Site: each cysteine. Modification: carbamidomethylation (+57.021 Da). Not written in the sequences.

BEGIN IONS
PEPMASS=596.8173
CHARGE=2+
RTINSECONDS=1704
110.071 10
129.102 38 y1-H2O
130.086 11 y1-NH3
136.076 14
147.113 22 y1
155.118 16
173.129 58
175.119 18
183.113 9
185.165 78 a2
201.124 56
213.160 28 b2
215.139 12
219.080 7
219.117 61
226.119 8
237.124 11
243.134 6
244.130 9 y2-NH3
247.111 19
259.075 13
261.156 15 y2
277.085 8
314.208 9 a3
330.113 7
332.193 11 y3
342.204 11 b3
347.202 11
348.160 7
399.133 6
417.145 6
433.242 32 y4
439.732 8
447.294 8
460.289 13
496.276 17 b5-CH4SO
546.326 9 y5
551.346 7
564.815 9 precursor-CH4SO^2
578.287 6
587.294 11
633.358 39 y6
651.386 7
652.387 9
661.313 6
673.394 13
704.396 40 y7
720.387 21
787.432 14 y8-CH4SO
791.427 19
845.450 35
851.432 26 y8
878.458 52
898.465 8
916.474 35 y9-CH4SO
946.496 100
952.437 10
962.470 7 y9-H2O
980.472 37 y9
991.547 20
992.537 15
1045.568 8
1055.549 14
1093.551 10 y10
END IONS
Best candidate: VLEM(ox)ASITANK - 99%
Formula: C50H89N13O18S; Calculated monoisotopic mass: 1191.6169 Da; Bond coverage: 10 of 10; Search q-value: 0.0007; Residues whose order the peaks leave open: none

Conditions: Sample details: organism: Colpophyllia natans; material: coral nubbin (tissue with skeleton). The peptides come from proteins digested with trypsin. Run on Orbitrap Fusion Lumos.